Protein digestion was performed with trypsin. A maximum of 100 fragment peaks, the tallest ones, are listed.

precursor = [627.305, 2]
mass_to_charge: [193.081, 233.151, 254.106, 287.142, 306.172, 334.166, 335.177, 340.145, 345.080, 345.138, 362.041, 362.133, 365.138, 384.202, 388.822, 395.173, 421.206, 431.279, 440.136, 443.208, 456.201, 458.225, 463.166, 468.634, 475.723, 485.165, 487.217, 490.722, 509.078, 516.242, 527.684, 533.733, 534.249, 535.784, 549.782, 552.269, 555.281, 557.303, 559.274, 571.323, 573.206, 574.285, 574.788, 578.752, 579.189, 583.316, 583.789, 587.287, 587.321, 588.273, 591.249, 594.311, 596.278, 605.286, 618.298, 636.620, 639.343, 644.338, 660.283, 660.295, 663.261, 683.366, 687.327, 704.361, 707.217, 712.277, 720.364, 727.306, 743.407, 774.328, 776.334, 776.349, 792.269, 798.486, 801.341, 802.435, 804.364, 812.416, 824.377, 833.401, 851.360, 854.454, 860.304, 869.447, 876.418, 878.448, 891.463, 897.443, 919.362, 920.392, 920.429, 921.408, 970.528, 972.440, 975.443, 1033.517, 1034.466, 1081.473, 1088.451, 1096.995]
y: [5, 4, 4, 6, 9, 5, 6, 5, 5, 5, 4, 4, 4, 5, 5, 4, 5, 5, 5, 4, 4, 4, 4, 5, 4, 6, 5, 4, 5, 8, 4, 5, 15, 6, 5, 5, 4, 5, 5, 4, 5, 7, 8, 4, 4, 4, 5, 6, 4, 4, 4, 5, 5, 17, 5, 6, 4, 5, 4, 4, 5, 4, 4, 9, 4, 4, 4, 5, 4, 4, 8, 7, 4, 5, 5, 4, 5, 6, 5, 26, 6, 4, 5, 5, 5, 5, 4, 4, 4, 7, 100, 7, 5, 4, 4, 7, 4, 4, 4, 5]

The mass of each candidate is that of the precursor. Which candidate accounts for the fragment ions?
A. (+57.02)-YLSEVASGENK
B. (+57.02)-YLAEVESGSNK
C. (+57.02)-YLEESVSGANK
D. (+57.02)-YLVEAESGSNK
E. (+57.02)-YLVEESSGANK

A fits best. b and y ions matched to peaks: 8 for A, 4 for B, 2 for C, 2 for D and 2 for E.

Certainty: 0.90
Peak assignments: y5 534.249, y6 605.286, y7 704.361, y8 833.401, y9 920.429, y10 1033.517, b3 421.206, b6 720.364, y5-H2O 516.242, y6-H2O 587.287, y6-NH3 588.273, y7-NH3 687.327, b9-H2O 975.443, p-H2O 2+ 618.298, int ASGE 345.138